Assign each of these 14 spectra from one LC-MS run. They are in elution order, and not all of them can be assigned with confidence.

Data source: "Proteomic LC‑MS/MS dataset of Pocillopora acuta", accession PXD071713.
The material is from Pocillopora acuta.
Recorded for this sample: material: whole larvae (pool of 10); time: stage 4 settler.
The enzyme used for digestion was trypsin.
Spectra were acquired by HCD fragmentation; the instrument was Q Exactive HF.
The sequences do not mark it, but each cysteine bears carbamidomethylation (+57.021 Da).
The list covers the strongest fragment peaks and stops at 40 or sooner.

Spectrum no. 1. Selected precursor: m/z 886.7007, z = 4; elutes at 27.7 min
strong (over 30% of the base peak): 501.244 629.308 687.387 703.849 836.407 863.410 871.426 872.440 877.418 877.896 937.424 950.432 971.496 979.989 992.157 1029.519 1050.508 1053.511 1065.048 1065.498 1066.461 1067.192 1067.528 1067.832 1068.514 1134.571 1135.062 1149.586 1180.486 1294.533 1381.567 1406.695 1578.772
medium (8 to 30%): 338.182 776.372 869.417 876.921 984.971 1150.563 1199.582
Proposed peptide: TLKPEPVSEKGDGVYTVAYTPEDEGRYTVNVK isolated at M+2 (60%); alternatively another sequence or form (40%)
Peaks accounted for:
1067.528  y29 3+ isotope
871.426  y15 2+
1406.695  y12
1067.192  y29 3+
971.496  y17 2+
703.849  y12 2+
869.417  b24 3+

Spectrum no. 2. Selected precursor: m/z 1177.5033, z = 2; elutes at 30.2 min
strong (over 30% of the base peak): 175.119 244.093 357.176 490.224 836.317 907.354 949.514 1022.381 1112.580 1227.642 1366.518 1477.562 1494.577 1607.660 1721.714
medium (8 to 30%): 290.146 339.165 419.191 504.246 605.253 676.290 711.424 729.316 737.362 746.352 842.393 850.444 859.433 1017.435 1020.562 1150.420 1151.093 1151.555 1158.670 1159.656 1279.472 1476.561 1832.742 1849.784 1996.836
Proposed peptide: NELFQNLQSEQDACADAEDR isolated at M+1 (99%)
Modifications: only the fixed ones; Theoretical neutral mass: 2351.9924 Da; Share of listed intensity explained: 75%; Cleavages seen: 17 of 19
Peaks accounted for:
1366.518  y12
357.176  b3
244.093  b2
1494.577  y13
907.354  y8
1721.714  y15
490.224  y4
1477.562  y13-NH3
1607.660  y14
175.119  y1
1022.381  y9
836.317  y7
1279.472  y11
605.253  y5
729.316  b6-NH3
676.290  y6
290.146  y2
1849.784  y16
859.433  b7
1996.836  y17
1832.742  y16-NH3
1476.561  y13-H2O
842.393  b7-NH3
504.246  b4
339.165  b3-H2O
746.352  b6
419.191  y3

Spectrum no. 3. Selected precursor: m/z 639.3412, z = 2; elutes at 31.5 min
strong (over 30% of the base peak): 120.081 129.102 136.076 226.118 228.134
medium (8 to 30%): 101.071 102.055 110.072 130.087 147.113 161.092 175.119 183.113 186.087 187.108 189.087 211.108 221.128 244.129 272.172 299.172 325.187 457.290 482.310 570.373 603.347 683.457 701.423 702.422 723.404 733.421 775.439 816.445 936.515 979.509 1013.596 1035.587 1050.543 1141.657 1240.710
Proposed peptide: LNAYDAAVEIAK (90%)
Modifications: none; Theoretical neutral mass: 1276.6663 Da; Share of listed intensity explained: 31%; Cleavages seen: 5 of 11; Peptide ends: one end was not made by the enzyme
Peaks accounted for:
129.102  y1-H2O
228.134  b2
136.076  Y immonium
147.113  y1
816.445  y8
299.172  b3
1050.543  y10
102.055  E immonium
979.509  y9
211.108  b2-NH3
130.087  y1-NH3
701.423  y7

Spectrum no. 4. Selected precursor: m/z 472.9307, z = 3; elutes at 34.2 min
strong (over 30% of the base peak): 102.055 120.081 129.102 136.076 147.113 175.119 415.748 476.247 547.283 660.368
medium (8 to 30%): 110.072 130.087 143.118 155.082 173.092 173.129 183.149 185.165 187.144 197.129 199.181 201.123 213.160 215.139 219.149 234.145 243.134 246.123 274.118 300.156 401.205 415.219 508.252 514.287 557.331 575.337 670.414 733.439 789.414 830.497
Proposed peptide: LKSLDLDGVPMTK (85%); alternatively another sequence or form (15%)
Modifications: none; Theoretical neutral mass: 1415.7694 Da; Share of listed intensity explained: 21%; Cleavages seen: 4 of 12
Peaks accounted for:
129.102  y1-H2O
476.247  y4
147.113  y1
670.414  b6
557.331  b5
130.087  y1-NH3

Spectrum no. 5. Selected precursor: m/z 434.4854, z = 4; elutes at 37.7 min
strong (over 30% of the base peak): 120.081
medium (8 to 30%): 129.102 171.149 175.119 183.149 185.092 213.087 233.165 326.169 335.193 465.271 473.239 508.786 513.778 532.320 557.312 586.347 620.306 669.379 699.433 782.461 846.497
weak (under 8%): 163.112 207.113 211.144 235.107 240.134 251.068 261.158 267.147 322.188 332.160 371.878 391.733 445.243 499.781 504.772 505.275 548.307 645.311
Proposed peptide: DPIFFPSFIHTQKR isolated at M+2 (99%)
Modifications: none; Theoretical neutral mass: 1731.9097 Da; Share of listed intensity explained: 74%; Cleavages seen: 10 of 13
Peaks accounted for:
120.081  F immonium
669.379  y5
326.169  b3
532.320  y4
508.786  y8 2+
335.193  y5 2+
175.119  y1
557.312  y9 2+
473.239  b4
233.165  internal-IF-CO
185.092  a2
183.149  internal-PI-CO
620.306  b5
465.271  y7 2+
782.461  y6
213.087  b2
499.781  y8-H2O 2+
548.307  y9-H2O 2+
211.144  internal-PI
261.158  internal-IF
371.878  y9 3+
391.733  y6 2+
445.243  a4
235.107  internal-SF
207.113  internal-SF-CO
332.160  internal-FPS

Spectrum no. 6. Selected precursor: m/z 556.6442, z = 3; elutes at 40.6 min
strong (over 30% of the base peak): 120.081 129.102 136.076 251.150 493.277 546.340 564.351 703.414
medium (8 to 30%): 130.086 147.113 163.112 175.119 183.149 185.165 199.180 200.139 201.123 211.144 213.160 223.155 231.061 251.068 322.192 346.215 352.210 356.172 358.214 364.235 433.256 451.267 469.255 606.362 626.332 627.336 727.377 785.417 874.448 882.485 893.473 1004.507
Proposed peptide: HILSLVDDAPLFAQK isolated at M+1 (99%)
Modifications: none; Theoretical neutral mass: 1665.9090 Da; Share of listed intensity explained: 71%; Cleavages seen: 10 of 14
Peaks accounted for:
120.081  F immonium
703.414  y6
129.102  y1-H2O
564.351  b5
546.340  b5-H2O
251.150  b2
493.277  y4
352.210  y6 2+
893.473  b8
147.113  y1
183.149  internal-PL-CO
451.267  b4
433.256  b4-H2O
223.155  a2
211.144  internal-PL
185.165  internal-LV-CO
606.362  y5
201.123  internal-LS
364.235  b3
130.086  y1-NH3
1004.507  y9
231.061  internal-DD
213.160  internal-LV
358.214  internal-PLF

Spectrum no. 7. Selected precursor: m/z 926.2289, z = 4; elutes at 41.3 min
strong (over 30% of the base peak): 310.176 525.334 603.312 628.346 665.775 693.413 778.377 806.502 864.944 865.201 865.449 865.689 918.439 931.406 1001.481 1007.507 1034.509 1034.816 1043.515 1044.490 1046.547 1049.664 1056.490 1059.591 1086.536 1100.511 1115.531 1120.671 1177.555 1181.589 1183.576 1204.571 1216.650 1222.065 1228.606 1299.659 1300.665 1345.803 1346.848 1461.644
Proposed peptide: EIPSEFLHEDDQCVAIKDINPQAPVHFLVIPK isolated at M+3 (60%); alternatively another sequence or form (40%)
Peaks accounted for:
865.449  y30 4+ 2nd isotope
865.201  y30 4+ isotope
1049.664  y9
1300.665  y23-NH3 2+
1345.803  y12
864.944  y30 4+
525.334  y9 2+
1120.671  y10
1177.555  b20 2+

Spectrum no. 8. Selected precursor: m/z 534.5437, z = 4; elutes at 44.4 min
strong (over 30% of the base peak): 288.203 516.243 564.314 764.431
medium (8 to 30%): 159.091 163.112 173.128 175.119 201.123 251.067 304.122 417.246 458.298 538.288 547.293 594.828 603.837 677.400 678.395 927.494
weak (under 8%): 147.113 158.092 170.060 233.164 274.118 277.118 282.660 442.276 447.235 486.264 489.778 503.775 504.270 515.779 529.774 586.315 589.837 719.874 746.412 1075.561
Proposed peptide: WSKPHVGTLSLYSLFELR isolated at M+2 (99%)
Modifications: none; Theoretical neutral mass: 2132.1419 Da; Share of listed intensity explained: 69%; Cleavages seen: 11 of 17
Peaks accounted for:
564.314  y4
764.431  y6
288.203  y2
677.400  y5
538.288  b10-H2O 2+
417.246  y3
159.091  W immonium
547.293  b10 2+
173.128  internal-LS-CO
175.119  y1
201.123  internal-LS
594.828  b11-H2O 2+
603.837  b11 2+
927.494  y7
503.775  b9 2+
1075.561  b10-H2O
277.118  internal-FE
447.235  b8 2+
274.118  b2
282.660  y4 2+
719.874  b13-H2O 2+
158.092  y1-NH3

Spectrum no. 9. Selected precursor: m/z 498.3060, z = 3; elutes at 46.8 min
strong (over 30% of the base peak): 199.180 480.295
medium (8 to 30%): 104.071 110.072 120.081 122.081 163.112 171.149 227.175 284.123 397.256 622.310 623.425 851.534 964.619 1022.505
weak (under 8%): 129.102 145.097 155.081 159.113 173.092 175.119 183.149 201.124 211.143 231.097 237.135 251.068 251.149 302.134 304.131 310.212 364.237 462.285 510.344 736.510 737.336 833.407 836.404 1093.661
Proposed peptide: IIATEIDILLHLK isolated at M+1 (90%)
Modifications: none; Theoretical neutral mass: 1490.9072 Da; Share of listed intensity explained: 33%; Cleavages seen: 8 of 12
Peaks accounted for:
199.180  a2
110.072  H immonium
851.534  y7
227.175  b2
964.619  y8
397.256  y3
284.123  internal-ATE-H2O
623.425  y5
510.344  y4
736.510  y6
1093.661  y9
129.102  y1-H2O
364.237  internal-LLH
302.134  internal-ATE

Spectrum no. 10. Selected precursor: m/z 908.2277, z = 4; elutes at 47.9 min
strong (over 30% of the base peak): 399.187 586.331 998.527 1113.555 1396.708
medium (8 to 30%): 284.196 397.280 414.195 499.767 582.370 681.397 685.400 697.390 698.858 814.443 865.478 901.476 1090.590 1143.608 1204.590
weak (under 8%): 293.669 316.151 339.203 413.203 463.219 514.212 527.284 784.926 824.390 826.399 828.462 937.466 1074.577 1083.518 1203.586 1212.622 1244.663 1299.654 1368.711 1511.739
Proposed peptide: AVILGQDPAPQPGLATGLAFSLDPSVDPSEVPSVQR isolated at M+1 (90%)
Modifications: none; Theoretical neutral mass: 3627.8784 Da; Share of listed intensity explained: 83%; Cleavages seen: 16 of 35
Peaks accounted for:
998.527  y9
586.331  y5
1113.555  y10
399.187  internal-DPSV
1396.708  y13
1090.590  b11
284.196  b3
865.478  b9
685.400  y6
698.858  y13 2+
499.767  y9 2+
697.390  b7
901.476  y8
814.443  y7
414.195  internal-LGQD
397.280  b4
413.203  internal-SLDP
1511.739  y14
1212.622  y11
339.203  internal-PGLA
293.669  y5 2+
463.219  internal-FSLD
316.151  internal-SLD
1299.654  y12
1244.663  b13

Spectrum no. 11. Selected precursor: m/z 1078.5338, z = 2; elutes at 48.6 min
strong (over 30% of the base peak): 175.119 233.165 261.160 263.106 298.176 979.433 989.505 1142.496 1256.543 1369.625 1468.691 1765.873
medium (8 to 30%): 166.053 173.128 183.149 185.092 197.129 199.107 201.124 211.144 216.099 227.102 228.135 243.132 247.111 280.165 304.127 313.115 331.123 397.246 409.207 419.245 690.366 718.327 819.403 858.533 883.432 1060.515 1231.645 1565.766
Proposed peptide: FLEPSLVLNYCEGVDMLR isolated at M+1 (99%)
Modifications: only the fixed ones; Theoretical neutral mass: 2154.0489 Da; Share of listed intensity explained: 69%; Cleavages seen: 11 of 17
Peaks accounted for:
1369.625  y11
1256.543  y10
1468.691  y12
233.165  a2
1142.496  y9
979.433  y8
261.160  b2
1765.873  y15
298.176  internal-PSL
175.119  y1
201.124  internal-SL
397.246  internal-PSLV
280.165  internal-PSL-H2O
419.245  y3
690.366  y6
185.092  internal-PS
819.403  y7
199.107  internal-EP-CO
173.128  internal-SL-CO
228.135  internal-LN
883.432  y15 2+
227.102  internal-EP
243.132  internal-LE

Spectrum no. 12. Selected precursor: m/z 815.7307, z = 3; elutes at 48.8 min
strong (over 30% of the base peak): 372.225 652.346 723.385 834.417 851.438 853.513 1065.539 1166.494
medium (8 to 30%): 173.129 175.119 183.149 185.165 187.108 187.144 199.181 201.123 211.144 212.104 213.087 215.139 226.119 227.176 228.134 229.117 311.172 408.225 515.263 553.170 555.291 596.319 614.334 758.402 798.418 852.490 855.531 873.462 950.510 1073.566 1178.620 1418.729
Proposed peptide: AGTVWVNCYDVLDVQAPFGGFK isolated at M+2 (99%)
Modifications: only the fixed ones; Theoretical neutral mass: 2442.1678 Da; Share of listed intensity explained: 59%; Cleavages seen: 11 of 21
Peaks accounted for:
652.346  y6
723.385  y7
1065.539  y10
834.417  y8-NH3
851.438  y8
1166.494  b10
408.225  y4
950.510  y9
201.123  internal-TV
553.170  internal-NCYD
614.334  b6
229.117  internal-LD
1178.620  y11
228.134  internal-VQ
596.319  b6-H2O
311.172  b4-H2O
173.129  internal-TV-CO
515.263  b5
212.104  b3-H2O
555.291  y5

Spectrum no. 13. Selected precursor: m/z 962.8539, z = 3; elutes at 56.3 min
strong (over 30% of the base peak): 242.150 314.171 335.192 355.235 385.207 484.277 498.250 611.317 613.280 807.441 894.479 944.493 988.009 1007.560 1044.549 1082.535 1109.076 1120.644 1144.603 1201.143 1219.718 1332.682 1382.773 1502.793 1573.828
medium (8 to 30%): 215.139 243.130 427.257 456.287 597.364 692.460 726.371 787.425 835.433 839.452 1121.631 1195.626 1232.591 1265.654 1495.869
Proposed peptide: AVALEIAELSSNLAGIHLDQLLDYSTK isolated at M+2 (99%)
Modifications: none; Theoretical neutral mass: 2883.5230 Da; Share of listed intensity explained: 67%; Cleavages seen: 18 of 26
Peaks accounted for:
242.150  b3
1332.682  y11
1144.603  y21 2+
988.009  y18 2+
1502.793  y13
484.277  b5
498.250  y4
1382.773  b14
314.171  internal-ALE
1044.549  y19 2+
944.493  y17 2+
1573.828  y14
1109.076  y20 2+
1201.143  y22 2+
1082.535  y9
613.280  y5
335.192  y3
355.235  b4
1195.626  y10
1265.654  y23 2+
787.425  y14 2+
726.371  y6
597.364  b6
427.257  internal-ALEI
835.433  y15-NH3 2+
839.452  y7

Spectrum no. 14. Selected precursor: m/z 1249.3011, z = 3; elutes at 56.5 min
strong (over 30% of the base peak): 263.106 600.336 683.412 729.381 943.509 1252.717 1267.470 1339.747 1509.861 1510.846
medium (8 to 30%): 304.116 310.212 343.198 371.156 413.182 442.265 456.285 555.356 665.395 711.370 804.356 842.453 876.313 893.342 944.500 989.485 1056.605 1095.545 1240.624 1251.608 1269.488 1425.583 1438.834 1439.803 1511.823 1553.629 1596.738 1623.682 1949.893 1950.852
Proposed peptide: ITLQVQPADESFNDFEDWVAVSPVLTIEPQDLK isolated at M+2 (85%); alternatively another sequence or form (15%)
Modifications: none; Theoretical neutral mass: 3742.8618 Da; Share of listed intensity explained: 66%; Cleavages seen: 13 of 32
Peaks accounted for:
600.336  y5
1252.717  y11
1339.747  y12
683.412  b6
1509.861  y14
943.509  y8
263.106  internal-DF
729.381  y6
1438.834  y13
1056.605  y9
555.356  b5
456.285  b4
665.395  b6-H2O
1949.893  b17
711.370  y6-H2O
310.212  b3-H2O
842.453  y7
442.265  internal-TLQV
343.198  internal-TLQ